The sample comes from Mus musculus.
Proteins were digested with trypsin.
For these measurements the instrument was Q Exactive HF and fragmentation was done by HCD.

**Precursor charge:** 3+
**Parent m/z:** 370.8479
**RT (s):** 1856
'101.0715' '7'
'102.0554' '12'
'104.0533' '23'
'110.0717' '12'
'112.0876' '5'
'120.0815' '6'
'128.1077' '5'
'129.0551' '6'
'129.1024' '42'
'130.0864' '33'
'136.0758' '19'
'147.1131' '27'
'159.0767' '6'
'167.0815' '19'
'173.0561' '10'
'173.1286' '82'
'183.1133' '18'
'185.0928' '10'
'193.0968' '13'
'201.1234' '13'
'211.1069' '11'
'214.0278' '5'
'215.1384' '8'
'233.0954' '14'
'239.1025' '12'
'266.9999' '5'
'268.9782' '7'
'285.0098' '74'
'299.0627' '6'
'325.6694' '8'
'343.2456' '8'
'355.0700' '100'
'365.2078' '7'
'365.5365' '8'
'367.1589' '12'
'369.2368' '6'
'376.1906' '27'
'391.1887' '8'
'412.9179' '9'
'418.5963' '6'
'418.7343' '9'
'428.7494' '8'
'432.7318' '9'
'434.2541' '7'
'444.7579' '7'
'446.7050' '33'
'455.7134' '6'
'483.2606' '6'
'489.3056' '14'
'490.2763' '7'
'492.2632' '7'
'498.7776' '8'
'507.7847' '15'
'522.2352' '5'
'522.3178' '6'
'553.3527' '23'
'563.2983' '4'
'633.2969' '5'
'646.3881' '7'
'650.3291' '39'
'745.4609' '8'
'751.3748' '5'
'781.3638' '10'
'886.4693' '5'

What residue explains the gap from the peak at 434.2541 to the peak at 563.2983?
Observed difference: 129.0442. Matching residue: glutamate (E). Residue mass: 129.0426.

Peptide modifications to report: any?
No.

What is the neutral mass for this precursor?
The value is 1109.522 Da, the product of (m/z − 1.00728) and 3.

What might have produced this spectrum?
SLEMSERMK [secure, 99%]

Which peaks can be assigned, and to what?
102.06 is imm(E) | 104.05 is imm(M) | 112.09 is imm(R-17) | 129.10 is y1-18 | 130.09 is y1-17 | 147.11 is y1 | 173.13 is a2 | 183.11 is b2-18 | 201.12 is b2 | 325.67 is y5^2 | 391.19 is y6^2 | 434.25 is y3 | 446.71 is y7-18^2 | 455.71 is y7^2 | 563.30 is y4 | 633.30 is y5-17 | 650.33 is y5 | 781.36 is y6

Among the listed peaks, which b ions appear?
b2.

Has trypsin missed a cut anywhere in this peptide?
1 missed, following R7.

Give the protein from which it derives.
cAMP-dependent protein kinase type II-alpha regulatory subunit (Prkar2a, P12367), residues 261 to 269.

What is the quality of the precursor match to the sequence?
m/z calculated: 370.8476. Resulting error: +0.9 ppm.